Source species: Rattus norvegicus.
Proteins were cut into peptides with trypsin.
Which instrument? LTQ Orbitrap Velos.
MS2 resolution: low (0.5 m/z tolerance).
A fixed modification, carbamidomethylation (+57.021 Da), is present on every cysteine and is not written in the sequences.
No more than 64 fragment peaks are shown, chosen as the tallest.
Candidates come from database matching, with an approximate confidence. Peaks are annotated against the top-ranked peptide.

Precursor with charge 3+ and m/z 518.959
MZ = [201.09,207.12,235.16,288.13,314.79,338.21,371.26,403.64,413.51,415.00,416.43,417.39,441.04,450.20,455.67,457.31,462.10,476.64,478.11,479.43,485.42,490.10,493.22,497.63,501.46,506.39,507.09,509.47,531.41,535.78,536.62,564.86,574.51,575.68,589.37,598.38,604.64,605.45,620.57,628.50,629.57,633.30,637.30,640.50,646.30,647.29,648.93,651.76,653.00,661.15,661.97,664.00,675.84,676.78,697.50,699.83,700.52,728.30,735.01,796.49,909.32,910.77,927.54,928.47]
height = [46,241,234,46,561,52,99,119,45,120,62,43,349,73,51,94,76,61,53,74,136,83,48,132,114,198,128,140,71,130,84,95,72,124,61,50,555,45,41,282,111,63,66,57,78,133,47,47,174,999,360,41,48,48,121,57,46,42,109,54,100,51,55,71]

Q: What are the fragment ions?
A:
mz,ion
416.43,y(3)
531.41,y(4)
628.50,y(5)
314.79,y(5)++
371.26,y(6)++
415.00,y(7)++
479.43,y(8)++
535.78,y(9)++
604.64,y(10)++
403.64,y(10)+++
661.15,y(11)++
441.04,y(11)+++
490.10,y(12)+++
235.16,b(2)
485.42,b(4)
598.38,b(5)
927.54,b(8)
796.49,b(7)-H2O
207.12,a(2)
457.31,a(4)
629.57,y(5) 13C

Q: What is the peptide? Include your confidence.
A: SFLHLESLPDKLR
Match confidence: very high, 99%

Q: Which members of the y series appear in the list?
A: y3, y4, y5, y6, y7, y8, y9, y10, y11 and y12.

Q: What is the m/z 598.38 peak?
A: Peak at m/z 598.38, assigned b(5): the first 5 residues (SFLHL), charge 1+.

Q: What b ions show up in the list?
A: b2, b4, b5 and b8.